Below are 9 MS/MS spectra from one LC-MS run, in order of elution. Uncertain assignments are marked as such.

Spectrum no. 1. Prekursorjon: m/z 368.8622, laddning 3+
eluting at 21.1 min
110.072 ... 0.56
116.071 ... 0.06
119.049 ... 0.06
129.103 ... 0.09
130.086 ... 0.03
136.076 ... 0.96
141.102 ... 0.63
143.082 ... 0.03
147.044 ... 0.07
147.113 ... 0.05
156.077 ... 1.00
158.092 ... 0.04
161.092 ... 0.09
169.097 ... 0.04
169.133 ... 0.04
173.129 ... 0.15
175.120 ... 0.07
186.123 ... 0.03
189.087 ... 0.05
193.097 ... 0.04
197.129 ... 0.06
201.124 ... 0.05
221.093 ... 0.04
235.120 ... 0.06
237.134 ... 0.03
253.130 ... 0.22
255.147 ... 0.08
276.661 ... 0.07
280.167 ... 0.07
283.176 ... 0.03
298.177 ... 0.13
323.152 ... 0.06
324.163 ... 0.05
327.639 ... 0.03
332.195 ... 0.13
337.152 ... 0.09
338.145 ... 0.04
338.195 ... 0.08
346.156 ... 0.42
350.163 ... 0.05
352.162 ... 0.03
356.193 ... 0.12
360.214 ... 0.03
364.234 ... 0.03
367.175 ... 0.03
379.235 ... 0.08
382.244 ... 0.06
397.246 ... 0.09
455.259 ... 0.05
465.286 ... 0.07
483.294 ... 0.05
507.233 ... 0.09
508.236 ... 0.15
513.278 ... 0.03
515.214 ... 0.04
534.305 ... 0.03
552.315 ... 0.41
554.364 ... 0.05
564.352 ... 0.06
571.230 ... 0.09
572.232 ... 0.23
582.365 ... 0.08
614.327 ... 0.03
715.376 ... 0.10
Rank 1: TSTVTTAHASK at M+1
Confidence: toss-up
Measured neutral mass: 1103.565 Da (M+1 peak)
What each peak is:
imm(H)	110.072
y7	715.376
a2	161.092
y1-H2O	129.103
b2	189.087
y1	147.113
y1-NH3	130.086
y6	614.327
y5	513.278

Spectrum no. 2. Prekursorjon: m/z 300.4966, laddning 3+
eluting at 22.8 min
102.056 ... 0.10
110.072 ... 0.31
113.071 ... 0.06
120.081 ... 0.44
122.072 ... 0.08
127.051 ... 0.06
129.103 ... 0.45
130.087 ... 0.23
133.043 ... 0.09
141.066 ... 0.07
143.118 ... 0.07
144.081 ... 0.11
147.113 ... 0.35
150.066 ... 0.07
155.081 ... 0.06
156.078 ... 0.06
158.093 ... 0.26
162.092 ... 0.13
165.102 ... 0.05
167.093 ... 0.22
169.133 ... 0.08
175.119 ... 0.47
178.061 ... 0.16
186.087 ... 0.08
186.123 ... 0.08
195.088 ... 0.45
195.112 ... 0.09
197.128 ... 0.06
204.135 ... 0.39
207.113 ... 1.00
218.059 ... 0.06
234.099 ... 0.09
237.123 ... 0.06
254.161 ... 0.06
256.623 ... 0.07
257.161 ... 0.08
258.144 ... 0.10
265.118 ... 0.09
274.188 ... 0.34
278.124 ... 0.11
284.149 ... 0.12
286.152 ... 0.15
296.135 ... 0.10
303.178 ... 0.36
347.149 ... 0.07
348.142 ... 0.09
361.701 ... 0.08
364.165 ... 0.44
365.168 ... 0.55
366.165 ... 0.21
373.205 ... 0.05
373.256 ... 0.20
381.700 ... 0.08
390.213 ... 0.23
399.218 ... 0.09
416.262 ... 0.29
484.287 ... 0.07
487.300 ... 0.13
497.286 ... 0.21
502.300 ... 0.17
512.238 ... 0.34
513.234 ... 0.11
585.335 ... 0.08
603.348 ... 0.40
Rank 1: TGHTEVVR at M+1
Confidence: near certain
Mods: none
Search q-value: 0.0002
Measured neutral mass: 898.468 Da (M+1 peak)
What each peak is:
y1	175.119
y5	603.348
y2	274.188
imm(H)	110.072
y1-NH3	158.093
y7-H2O++	390.213
y3	373.256
y4	502.300
b3-H2O	278.124
b3	296.135
imm(E)	102.056
y7++	399.218
y2-NH3	257.161
y6-H2O++	361.701
y5-H2O	585.335
y4-H2O	484.287
b2-H2O	141.066

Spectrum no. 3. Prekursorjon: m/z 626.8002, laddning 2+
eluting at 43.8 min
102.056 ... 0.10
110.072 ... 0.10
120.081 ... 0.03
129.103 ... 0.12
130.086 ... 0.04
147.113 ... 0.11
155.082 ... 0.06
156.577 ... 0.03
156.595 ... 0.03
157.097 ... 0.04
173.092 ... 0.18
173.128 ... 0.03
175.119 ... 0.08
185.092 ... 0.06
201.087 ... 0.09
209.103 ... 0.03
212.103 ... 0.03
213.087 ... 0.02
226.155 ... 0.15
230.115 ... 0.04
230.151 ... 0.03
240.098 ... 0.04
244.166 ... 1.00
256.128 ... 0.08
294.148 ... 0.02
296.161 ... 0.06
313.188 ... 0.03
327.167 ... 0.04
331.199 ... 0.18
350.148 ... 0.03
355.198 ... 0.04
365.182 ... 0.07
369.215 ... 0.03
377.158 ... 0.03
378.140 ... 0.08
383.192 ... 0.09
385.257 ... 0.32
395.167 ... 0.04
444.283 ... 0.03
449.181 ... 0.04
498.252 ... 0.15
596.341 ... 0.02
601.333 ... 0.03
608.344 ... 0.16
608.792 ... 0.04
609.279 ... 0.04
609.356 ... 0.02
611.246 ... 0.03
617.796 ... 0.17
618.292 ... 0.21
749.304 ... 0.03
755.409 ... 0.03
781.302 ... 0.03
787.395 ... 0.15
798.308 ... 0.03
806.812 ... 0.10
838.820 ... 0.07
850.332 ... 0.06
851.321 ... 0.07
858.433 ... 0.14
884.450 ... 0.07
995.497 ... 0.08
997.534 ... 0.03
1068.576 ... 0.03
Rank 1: QEHAGETDPIR
Confidence: near certain
Mods: none
Precursor error: +1.2 ppm
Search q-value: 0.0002
Measured neutral mass: 1251.586 Da
What each peak is:
y3	385.257
precursor-NH3++	618.292
precursor-H2O++	617.796
y9++	498.252
y7	787.395
y8	858.433
imm(E)	102.056
imm(H)	110.072
y1	175.119
b3-NH3	378.140
y9	995.497
b8-NH3	851.321
b8-H2O	850.332
b2-H2O	240.098
a2	230.115
b3	395.167
b4-NH3	449.181
y5	601.333
b7++	377.158

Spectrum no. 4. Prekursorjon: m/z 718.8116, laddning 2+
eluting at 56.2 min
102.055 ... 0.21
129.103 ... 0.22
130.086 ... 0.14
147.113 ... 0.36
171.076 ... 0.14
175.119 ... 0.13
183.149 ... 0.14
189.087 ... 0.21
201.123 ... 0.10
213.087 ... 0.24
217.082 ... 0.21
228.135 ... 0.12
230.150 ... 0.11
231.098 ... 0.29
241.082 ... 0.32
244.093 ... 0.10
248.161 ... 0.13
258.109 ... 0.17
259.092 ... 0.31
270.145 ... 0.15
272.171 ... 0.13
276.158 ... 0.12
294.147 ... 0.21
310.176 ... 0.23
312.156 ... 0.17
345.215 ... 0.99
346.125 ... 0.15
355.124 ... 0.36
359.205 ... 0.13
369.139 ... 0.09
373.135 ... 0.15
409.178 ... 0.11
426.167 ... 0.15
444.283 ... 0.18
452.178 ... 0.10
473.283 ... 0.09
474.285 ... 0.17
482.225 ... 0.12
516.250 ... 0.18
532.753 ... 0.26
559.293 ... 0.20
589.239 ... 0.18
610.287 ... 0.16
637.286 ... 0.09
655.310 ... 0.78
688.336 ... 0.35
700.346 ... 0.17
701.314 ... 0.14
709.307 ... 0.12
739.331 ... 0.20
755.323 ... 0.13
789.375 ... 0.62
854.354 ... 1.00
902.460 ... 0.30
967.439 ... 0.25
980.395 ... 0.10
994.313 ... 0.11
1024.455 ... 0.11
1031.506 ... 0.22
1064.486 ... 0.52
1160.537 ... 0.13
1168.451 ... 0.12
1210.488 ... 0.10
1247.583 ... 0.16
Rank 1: EENPLN[Deamidated]EQGDYK
Confidence: near certain
Mods: deamidation on N6
Precursor error: -1.2 ppm
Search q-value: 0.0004
Measured neutral mass: 1435.609 Da
What each peak is:
y7	854.354
y9	1064.486
y1	147.113
b3-H2O	355.124
b2-H2O	241.082
b2	259.092
a2	231.098
y9++	532.753
y8	967.439
y2	310.176
y1-H2O	129.103
a1	102.055
y6	739.331
y5	610.287
b3	373.135
y1-NH3	130.086
y10-H2O	1160.537
y4	482.225
b4-H2O	452.178

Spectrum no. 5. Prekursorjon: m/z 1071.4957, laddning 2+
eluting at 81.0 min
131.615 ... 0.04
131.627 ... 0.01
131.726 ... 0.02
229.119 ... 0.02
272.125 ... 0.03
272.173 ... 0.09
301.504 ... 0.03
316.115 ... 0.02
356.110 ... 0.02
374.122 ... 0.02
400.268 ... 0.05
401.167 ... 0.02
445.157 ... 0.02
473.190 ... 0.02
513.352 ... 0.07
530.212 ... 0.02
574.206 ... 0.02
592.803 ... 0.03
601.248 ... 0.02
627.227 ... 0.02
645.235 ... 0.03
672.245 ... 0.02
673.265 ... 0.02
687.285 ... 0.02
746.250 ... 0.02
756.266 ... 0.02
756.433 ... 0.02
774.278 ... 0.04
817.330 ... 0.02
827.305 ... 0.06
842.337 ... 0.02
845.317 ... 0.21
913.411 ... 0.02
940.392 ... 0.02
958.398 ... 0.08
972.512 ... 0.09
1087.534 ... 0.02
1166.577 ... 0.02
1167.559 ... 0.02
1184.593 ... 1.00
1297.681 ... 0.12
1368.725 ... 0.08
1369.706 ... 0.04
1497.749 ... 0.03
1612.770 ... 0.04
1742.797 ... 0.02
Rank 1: unassigned
Measured neutral mass: 2140.977 Da

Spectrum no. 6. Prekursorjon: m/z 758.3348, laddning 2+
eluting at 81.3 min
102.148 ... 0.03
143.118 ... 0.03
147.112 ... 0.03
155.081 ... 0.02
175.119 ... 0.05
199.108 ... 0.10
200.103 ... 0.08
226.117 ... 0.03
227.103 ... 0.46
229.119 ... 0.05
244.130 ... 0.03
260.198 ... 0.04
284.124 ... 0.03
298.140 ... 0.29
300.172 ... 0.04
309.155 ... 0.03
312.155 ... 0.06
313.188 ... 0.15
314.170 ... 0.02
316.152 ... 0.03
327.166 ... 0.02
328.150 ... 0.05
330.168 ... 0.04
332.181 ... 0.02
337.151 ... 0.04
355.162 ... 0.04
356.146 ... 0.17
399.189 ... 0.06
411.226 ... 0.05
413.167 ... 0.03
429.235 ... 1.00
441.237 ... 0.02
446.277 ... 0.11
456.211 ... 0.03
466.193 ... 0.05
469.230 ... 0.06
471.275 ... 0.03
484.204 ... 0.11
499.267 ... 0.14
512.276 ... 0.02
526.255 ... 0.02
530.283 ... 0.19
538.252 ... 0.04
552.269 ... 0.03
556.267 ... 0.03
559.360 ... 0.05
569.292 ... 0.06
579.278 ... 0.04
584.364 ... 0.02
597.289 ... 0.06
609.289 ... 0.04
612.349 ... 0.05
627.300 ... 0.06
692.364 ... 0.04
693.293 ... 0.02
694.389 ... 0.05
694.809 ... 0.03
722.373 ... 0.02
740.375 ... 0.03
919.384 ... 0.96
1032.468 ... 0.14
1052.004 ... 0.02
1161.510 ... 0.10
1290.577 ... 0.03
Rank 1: AGPEEIPEEEMER
Confidence: near certain
Mods: none
Precursor error: -0.6 ppm
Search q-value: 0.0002
Measured neutral mass: 1514.655 Da
What each peak is:
y7	919.384
int PEE	356.146
y8	1032.468
b5	484.204
y9	1161.510
a6	569.292
int PEEI	469.230
b6	597.289
b5-H2O	466.193
y1	175.119
b6-H2O	579.278
b4	355.162
b4-H2O	337.151
int GPEE	413.167
int GPE	284.124
b3	226.117
a5	456.211
a4	327.166
y5	693.293

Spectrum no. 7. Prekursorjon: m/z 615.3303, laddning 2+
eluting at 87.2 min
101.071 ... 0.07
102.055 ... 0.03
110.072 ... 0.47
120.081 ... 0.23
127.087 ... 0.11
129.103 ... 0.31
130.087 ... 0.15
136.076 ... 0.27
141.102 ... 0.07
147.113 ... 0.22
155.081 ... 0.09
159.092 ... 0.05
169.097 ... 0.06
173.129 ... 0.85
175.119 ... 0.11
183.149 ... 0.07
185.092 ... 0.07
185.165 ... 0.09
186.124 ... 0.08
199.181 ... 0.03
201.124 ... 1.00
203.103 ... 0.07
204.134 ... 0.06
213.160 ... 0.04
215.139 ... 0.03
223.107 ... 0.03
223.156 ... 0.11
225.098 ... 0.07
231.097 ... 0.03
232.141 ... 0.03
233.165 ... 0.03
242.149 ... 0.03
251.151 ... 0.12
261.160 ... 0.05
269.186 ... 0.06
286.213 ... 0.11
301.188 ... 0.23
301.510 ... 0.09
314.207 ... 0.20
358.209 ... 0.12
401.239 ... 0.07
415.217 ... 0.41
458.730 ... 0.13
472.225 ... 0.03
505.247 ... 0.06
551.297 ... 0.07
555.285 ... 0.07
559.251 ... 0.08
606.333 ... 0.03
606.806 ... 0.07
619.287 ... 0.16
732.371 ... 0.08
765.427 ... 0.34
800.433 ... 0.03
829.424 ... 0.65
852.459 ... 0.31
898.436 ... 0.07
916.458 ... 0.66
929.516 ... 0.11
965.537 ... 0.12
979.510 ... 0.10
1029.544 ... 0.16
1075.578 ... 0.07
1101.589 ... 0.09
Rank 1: SLISPINM[Oxidation]PNK
Confidence: near certain
Mods: oxidation on M8
Precursor error: -2.0 ppm
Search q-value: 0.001
Measured neutral mass: 1228.646 Da
What each peak is:
b2	201.124
a2	173.129
y8	916.458
y7	829.424
y7++	415.217
y7-CH4SO	765.427
y1-H2O	129.103
y8-CH4SO	852.459
y1	147.113
b3	314.207
y5	619.287
y9	1029.544
y1-NH3	130.087
y8++	458.730
y3	358.209
y9-CH4SO	965.537
a3	286.213
y6	732.371
y5-CH4SO	555.285
int SP	185.092
b4	401.239
y4	505.247
int PINM[Oxidation]	472.225

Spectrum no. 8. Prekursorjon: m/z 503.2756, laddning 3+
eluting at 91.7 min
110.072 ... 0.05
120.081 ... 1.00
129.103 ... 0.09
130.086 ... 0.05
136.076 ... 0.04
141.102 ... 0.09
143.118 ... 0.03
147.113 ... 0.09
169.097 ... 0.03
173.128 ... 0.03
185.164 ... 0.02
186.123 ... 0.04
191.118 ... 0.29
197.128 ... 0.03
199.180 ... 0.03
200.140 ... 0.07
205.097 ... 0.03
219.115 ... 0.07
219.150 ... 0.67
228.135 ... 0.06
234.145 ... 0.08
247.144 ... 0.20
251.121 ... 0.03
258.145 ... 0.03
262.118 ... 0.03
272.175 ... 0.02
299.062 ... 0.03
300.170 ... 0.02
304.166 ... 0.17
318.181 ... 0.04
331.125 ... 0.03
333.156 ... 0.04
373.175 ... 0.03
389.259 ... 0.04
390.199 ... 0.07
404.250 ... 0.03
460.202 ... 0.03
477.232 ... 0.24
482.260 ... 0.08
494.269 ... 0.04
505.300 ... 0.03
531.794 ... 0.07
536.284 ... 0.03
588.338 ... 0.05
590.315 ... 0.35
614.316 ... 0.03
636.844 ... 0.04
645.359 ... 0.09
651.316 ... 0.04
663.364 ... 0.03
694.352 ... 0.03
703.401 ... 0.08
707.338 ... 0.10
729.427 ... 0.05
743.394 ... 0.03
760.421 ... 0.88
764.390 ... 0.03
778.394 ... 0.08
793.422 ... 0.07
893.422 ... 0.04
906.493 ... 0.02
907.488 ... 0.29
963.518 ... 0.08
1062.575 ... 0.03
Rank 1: AFNLVK[Carbamidomethyl]DSATGLSK
Confidence: very likely
Mods: carbamidomethylation on K6
Precursor error: +0.5 ppm
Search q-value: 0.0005
Measured neutral mass: 1506.805 Da
What each peak is:
imm(F)	120.081
a2	191.118
y12++	645.359
y1	147.113
y1-H2O	129.103
y2	234.145
y9++	482.260
y8	778.394
y9	963.518
b2	219.115
y10++	531.794
y11++	588.338
y1-NH3	130.086
b3	333.156
y12-NH3++	636.844
y5	505.300
int GLS	258.145
y7	663.364
y10	1062.575
y4	404.250

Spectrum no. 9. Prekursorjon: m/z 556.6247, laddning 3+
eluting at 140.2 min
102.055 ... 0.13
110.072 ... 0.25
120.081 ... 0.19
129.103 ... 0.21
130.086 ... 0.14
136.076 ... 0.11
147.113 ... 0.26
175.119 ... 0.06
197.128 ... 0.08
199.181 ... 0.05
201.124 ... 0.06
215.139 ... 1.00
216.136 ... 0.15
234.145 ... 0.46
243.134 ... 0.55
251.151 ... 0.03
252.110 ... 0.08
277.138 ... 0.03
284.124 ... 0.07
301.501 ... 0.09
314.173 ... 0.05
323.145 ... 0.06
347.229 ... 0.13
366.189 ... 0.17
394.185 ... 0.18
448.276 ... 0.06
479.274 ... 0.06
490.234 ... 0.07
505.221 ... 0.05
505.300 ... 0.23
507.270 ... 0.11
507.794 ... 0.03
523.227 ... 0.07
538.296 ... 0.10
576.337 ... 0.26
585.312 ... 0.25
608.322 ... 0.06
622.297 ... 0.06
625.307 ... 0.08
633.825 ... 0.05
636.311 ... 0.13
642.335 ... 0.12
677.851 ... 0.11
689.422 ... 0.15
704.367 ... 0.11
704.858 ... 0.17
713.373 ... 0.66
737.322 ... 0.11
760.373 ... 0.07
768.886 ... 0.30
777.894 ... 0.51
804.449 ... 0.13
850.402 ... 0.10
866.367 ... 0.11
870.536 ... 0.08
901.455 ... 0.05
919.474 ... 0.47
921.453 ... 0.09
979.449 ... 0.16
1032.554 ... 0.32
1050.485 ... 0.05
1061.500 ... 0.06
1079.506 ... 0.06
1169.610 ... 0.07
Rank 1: IEAANHIDDIAGTLSK
Confidence: near certain
Mods: none
Precursor error: -0.2 ppm
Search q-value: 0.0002
Measured neutral mass: 1666.852 Da
What each peak is:
a2	215.139
y14++	713.373
b2	243.134
y15++	777.894
y9	919.474
y2	234.145
y10	1032.554
y15-H2O++	768.886
y6	576.337
y1	147.113
imm(H)	110.072
y11++	585.312
y5	505.300
y1-H2O	129.103
int AANH	394.185
y14-NH3++	704.858
b9	979.449
y7	689.422
y2-H2O	216.136
y1-NH3	130.086
b6	636.311
y3	347.229
y8	804.449
imm(E)	102.055
y12++	642.335
y14-H2O++	704.367
y13++	677.851
int NH	252.110
y11	1169.610
int ANH	323.145
int LS	201.124
y4	448.276
b3	314.173
y12-NH3++	633.825
int HI	251.151

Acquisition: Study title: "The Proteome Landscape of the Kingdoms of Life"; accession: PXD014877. Recorded for this sample: organism: Gallus gallus; fraction: high-pH fraction 7. The digestion used trypsin. Fragment spectra were generated by HCD and measured on Q Exactive.